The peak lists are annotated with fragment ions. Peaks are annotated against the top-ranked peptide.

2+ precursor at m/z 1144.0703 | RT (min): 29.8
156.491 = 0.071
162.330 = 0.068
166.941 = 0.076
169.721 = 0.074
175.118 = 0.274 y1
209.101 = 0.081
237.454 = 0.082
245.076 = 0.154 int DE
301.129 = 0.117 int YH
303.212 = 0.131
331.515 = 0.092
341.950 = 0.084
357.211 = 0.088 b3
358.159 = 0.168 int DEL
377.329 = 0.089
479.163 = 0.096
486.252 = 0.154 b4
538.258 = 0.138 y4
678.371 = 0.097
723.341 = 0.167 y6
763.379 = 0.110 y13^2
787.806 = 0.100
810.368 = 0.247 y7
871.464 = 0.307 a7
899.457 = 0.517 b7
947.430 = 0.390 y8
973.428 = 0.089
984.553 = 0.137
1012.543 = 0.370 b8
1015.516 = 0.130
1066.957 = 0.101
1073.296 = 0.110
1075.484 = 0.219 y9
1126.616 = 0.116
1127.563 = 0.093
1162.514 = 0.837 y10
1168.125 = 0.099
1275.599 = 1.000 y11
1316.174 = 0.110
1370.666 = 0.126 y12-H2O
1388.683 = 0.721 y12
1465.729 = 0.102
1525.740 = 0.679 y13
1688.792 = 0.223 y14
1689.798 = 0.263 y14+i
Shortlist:
#1 LKDELYHIISQHSGQSFER (0.99)
Mods: none
Molecular formula: C101H155N29O32
Monoisotopic mass: 2286.1393 Da
Precursor mass error: -5.8 ppm
Intensity explained: 77%
Backbone bonds with an ion: 13 of 18
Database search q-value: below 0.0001
Organism: Flavobacterium johnsoniae
Residues whose order the peaks leave open: L1-D3, G14-Q15, S16-E18

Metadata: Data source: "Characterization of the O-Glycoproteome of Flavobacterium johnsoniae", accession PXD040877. The sample material stems from Flavobacterium johnsoniae UW101. Cells fractionated into membrane, soluble and culture fluid; SDS-PAGE, 12 gel bands excised, in-gel trypsin digestion; label-free LC-MS/MS on Orbitrap Fusion Lumos. Conditions of this sample: strain: UW101; material: soluble fraction; extract: SDS-PAGE gel bands, trypsin digest. Proteins were subjected to digestion with trypsin. Instrument of acquisition: Orbitrap Fusion Lumos.